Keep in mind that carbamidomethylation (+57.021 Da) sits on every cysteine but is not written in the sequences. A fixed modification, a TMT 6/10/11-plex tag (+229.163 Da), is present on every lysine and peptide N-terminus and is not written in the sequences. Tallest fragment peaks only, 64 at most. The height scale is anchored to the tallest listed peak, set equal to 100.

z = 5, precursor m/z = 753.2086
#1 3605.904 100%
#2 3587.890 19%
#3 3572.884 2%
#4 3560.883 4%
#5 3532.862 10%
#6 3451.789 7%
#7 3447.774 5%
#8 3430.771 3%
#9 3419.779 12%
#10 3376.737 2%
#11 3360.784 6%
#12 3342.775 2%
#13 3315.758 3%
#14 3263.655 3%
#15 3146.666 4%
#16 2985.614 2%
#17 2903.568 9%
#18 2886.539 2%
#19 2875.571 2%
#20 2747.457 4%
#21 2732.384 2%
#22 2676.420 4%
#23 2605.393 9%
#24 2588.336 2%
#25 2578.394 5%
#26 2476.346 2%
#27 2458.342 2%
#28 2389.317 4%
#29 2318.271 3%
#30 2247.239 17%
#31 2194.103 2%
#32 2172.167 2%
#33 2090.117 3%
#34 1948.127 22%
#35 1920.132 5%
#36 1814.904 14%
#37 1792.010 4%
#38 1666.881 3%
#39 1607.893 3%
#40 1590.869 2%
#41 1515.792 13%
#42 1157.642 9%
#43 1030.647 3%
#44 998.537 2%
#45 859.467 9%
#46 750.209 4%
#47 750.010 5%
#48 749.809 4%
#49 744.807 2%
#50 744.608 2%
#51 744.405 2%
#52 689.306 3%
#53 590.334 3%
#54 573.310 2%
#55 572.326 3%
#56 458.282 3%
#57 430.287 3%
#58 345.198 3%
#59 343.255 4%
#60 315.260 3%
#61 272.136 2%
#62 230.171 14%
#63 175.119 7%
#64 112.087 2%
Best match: LSWGKGSSGGSGAKPSDAASEAARPATSTLNR (almost certain, 99%)
Calculated monoisotopic mass: 3761.0065 Da
Explained intensity: 57%
Backbone bonds with an ion: 17 of 31
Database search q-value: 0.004
Taxon: Homo sapiens
Measured neutral mass: 3761.007 Da
Order not shown by the fragments: G4-K5, G6-S7, S8-A13, P15-D17, P25-T29, L30-N31
Fragment assignments:
175.119 y1
859.467 y8
1157.642 y11
1515.792 y15
1814.904 y18
2172.167 y19
2588.336 y25
2732.384 y27
3146.666 y29
1666.881 y30++
3419.779 y31
343.255 b1
430.287 b2
1030.647 b5
1590.869 b13
1948.127 b14
2247.239 b17
2318.271 b18
2389.317 b19
2476.346 b20
2605.393 b21
2676.420 b22
2747.457 b23
2903.568 b24
3360.784 b29
3587.890 b31
272.136 y2-NH3
744.405 y7-H2O
998.537 y9-NH3
2458.342 b20-H2O
2886.539 b24-NH3
3342.775 b29-H2O
315.260 a1
1920.132 a14
2875.571 a24
749.809 parent-NH3^5
112.087 immonium R-NH3
230.171 intact tag
750.010 parent-NH3^5 iso1
750.209 parent-NH3^5 iso2

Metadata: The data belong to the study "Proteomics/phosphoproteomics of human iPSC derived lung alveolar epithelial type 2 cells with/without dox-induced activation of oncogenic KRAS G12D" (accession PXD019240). Organism(s): Homo sapiens. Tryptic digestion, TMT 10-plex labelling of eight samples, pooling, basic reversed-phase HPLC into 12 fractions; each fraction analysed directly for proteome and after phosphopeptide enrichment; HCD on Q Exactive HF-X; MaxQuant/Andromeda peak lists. Sample details: strain: iPSC line with NKX2-1 GFP and SFTPC tdTomato reporters; material: iPSC-derived alveolar epithelial type 2 cells; genotype: doxycycline-inducible KRAS G12D in AAVS1; extract: whole proteome; tmt mix: doxycycline vs vehicle. enzyme=trypsin. Analysis was carried out on Q Exactive HF-X. Note that fragments of known charge are reported as if singly charged.